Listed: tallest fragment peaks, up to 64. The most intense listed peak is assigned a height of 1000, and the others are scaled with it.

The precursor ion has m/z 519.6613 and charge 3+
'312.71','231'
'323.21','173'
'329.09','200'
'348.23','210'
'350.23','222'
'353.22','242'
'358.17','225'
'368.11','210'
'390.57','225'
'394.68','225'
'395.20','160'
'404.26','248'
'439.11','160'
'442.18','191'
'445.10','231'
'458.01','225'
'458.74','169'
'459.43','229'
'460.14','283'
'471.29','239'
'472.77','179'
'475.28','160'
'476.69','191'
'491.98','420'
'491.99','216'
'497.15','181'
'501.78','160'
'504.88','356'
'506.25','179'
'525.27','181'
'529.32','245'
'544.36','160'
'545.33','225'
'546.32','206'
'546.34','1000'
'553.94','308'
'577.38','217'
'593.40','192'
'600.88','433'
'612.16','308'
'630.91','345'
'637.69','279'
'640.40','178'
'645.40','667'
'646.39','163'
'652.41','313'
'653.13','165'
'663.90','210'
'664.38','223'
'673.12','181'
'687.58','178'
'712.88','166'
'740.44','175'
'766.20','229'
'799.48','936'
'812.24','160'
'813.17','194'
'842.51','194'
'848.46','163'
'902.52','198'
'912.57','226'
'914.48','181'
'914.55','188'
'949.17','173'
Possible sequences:
  (ac)-ALLRGVFIVAAKRT | probable
Molecular formula: C72H125N21O17
Monoisotopic mass: 1555.9562 Da
Share of listed intensity explained: 22%
Cleavages seen: 5 of 13
Neutral mass: 1555.962 Da
Annotated peaks: 323.21 [y(6)^2], 404.26 [y(3)], 546.34 [y(5)], 645.40 [y(6)], 652.41 [b(6)], 799.48 [b(7)], 912.57 [b(8)]

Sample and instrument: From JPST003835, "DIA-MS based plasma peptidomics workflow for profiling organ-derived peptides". Organism(s): Mus musculus. Sample conditions: material: liver; extract: endogenous peptide extract. These are peptides measured without any protease digest. Instrument used: timsTOF HT.